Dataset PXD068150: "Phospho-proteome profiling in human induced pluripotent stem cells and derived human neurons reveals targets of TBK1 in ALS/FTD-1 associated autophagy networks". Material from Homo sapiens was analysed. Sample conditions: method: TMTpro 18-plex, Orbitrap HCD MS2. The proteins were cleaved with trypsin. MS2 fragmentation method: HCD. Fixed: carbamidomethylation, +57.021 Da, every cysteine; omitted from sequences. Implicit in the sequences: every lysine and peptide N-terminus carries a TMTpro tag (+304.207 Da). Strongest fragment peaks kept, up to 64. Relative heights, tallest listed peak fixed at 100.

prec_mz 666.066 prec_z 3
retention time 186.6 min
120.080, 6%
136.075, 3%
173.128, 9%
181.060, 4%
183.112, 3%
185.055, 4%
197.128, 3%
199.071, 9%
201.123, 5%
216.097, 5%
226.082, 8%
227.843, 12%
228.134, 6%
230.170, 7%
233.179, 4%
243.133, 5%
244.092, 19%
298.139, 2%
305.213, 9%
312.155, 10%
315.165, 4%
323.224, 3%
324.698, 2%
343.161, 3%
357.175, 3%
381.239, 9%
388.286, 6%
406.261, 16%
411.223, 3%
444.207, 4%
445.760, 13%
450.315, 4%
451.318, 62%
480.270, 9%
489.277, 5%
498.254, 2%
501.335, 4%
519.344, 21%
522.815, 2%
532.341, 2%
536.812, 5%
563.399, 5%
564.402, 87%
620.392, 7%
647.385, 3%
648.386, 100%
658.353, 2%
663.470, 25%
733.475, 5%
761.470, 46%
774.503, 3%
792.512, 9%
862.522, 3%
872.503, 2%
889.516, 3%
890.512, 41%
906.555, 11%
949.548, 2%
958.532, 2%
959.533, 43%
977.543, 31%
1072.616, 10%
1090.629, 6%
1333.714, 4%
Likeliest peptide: TIEIESLNEVLK (almost certain, 99%)
PTMs: only the fixed ones | Chemical formula: C77[13C]14H156N16[15N]4O28 | Theoretical neutral mass: 1995.1749 Da | Species: Homo sapiens | Residues whose order the peaks leave open: none
Peak annotations:
173.128 → internal-SL-CO
183.112 → internal-SL-H2O
201.123 → internal-SL
216.097 → internal-NE-CO
226.082 → internal-NE-H2O
228.134 → internal-LN
243.133 → internal-IE
244.092 → internal-NE
305.213 → cleaved tag
315.165 → internal-SLN
343.161 → internal-NEV
357.175 → internal-LNE
406.261 → b1
444.207 → internal-ESLN
451.318 → y1
501.335 → b2-H2O
519.344 → b2
564.402 → y2
620.392 → a3
648.386 → b3
663.470 → y3
733.475 → a4
761.470 → b4
774.503 → y4-H2O
792.512 → y4
862.522 → a5
872.503 → b5-H2O
890.512 → b5
906.555 → y5
949.548 → a6
959.533 → b6-H2O
977.543 → b6
1072.616 → b7-H2O
1090.629 → b7
1333.714 → b9